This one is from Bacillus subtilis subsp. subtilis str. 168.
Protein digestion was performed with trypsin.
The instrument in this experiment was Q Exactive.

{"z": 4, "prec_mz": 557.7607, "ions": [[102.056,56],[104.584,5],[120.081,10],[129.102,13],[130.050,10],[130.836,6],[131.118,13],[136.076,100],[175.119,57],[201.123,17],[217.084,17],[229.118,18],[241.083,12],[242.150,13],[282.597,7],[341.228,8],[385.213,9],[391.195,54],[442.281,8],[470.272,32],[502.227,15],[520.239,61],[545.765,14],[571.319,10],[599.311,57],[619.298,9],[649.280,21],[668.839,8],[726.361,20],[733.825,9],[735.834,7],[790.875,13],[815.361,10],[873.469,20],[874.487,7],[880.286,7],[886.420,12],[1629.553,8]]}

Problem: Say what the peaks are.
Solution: imm E (102.056), imm F (120.081), imm Y (136.076), y(1) (175.119), internal-ES (217.084), b(3) (341.228), y(3) (391.195), a(4) (442.281), b(4) (470.272), y(4)-H2O (502.227), y(4) (520.239), b(9)++ (545.765), a(5) (571.319), b(5) (599.311), b(10)++ (619.298), y(5) (649.280), b(11)++ (668.839), y(12)++ (733.825), y(13)++ (815.361)

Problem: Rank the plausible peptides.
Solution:
#1 RLAEEYGDRFVNEEESER (confident, 99%)

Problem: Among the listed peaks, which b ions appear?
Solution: b3, b4, b5, b9, b10 and b11.

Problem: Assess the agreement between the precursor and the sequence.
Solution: The computed m/z is 557.7608; the error is therefore -0.2 ppm.

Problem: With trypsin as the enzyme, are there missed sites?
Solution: 2, located after R1 and R9.